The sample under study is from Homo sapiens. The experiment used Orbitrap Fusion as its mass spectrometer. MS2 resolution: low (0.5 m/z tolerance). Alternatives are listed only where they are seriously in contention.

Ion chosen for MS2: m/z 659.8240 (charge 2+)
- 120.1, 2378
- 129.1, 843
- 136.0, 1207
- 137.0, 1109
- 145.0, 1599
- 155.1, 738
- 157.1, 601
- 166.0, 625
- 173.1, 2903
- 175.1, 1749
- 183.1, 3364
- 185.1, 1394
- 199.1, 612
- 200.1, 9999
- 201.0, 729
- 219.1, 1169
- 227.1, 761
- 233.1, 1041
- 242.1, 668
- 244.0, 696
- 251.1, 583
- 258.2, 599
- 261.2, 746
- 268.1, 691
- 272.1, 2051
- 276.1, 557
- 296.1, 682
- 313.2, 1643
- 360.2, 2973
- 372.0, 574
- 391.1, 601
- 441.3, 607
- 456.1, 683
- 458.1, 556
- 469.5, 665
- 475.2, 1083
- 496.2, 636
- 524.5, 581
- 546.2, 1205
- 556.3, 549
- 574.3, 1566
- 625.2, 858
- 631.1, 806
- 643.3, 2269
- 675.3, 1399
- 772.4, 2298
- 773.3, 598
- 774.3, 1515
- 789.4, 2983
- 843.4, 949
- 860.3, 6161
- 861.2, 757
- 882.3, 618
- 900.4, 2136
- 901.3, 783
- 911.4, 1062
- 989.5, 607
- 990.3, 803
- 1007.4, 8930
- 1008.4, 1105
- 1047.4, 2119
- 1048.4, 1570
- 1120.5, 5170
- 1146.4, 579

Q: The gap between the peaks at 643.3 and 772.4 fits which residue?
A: Gap 129.1: glutamate (E), residue mass 129.0.

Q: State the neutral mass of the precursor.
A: 1317.633 Da, where the mass equals 2 times (m/z − 1.00728).

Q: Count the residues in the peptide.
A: The peptide is 11 residues long.

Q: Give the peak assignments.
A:
185.1  y1
496.2  y4
643.3  y5
772.4  y6
900.4  y7
1146.4  y9
173.1  b2
625.2  y5-H2O
313.2  y5-H2O(2+)
155.1  b2-H2O
145.0  a2
244.0  a3
272.1  y2 or b3
1047.4  y8 or b9
120.1  immonium F
773.3  y6 isotope
901.3  y7 isotope

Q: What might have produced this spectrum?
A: TAVFQEFSHSR[Label:13C(6)15N(4)] - 99%